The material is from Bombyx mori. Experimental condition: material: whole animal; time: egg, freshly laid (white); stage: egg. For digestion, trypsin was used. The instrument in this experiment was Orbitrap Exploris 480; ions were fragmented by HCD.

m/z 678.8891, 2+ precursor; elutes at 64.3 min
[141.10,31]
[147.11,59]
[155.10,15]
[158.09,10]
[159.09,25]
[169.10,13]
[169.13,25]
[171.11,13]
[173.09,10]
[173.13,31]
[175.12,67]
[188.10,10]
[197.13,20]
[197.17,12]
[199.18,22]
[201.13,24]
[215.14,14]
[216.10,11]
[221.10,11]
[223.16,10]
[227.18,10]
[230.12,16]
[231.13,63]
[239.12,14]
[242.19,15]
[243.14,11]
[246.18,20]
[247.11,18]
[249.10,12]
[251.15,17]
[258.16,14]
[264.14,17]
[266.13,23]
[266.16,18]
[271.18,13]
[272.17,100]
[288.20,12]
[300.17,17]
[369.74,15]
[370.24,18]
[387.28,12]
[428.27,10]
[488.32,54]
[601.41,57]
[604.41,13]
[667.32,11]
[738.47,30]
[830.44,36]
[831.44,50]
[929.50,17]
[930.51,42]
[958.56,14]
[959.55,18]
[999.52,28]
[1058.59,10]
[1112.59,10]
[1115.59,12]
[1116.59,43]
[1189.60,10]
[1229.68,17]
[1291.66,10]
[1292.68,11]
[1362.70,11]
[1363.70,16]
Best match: KLWVGNGQDIVK
Conf.: likely
Measured neutral mass: 1355.764 Da
Annotation: {"y1": 147.11, "y2": 246.18, "y8": 830.44, "y9": 929.50, "y10": 1115.59, "b2": 242.19, "b3": 428.27, "imm W": 159.09}